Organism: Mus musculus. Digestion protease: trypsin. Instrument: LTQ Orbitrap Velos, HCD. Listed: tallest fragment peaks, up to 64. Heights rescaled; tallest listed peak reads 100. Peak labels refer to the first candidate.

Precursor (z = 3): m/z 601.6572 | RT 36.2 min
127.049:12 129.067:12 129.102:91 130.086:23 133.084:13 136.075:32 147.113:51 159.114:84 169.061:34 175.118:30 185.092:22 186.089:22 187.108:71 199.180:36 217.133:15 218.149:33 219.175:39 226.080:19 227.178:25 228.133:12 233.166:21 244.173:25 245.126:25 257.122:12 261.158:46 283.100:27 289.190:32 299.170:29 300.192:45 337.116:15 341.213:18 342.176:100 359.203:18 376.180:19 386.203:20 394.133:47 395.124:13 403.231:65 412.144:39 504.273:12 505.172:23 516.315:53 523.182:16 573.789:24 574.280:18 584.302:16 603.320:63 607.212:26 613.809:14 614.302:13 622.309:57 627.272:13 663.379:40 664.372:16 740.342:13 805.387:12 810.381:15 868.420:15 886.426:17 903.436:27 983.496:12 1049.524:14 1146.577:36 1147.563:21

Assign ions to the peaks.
{"y1-H2O": 129.102, "y1-NH3": 130.086, "y1": 147.113, "a2": 159.114, "b2": 187.108, "y2": 261.158, "b3": 300.192, "y3": 376.180, "y4": 504.273, "y10²⁺": 573.789, "y11-NH3²⁺": 613.809, "y11²⁺": 622.309, "y9": 1049.524, "y10": 1146.577}

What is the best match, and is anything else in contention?
SVILFPPSSEELKDNK
Assignment confidence: 99%